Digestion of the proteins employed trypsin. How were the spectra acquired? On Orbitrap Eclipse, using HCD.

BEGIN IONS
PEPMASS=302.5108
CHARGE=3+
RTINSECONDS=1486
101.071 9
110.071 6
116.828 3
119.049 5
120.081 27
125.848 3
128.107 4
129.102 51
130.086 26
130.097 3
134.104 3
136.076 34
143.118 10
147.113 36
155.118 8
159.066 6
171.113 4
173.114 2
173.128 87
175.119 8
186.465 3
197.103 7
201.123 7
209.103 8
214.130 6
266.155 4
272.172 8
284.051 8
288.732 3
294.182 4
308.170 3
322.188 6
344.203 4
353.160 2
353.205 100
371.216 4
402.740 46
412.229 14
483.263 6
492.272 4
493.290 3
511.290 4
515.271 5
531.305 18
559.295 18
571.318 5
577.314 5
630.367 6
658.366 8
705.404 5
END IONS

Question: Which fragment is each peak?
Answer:
mz,ion
353.205,y6++
173.128,a2
129.102,y1-H2O
402.740,y7++
147.113,y1
120.081,F immonium
130.086,y1-NH3
412.229,internal-GRPT
201.123,b2
214.130,internal-GR
630.367,y5-H2O
705.404,y6
344.203,y6-H2O++
294.182,y2
511.290,b5
493.290,b5-H2O

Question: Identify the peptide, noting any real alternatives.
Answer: TVGRPTFK
Posterior probability: 99%
Lower-ranked matches: nothing close

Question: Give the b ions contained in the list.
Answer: b2 and b5.

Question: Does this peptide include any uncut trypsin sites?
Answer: None present.

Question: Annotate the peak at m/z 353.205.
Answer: m/z 353.205 is y6++: the last 6 residues (GRPTFK), charge 2+.

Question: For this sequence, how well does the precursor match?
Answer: Theoretical m/z = 302.5116, thus error = -2.7 ppm.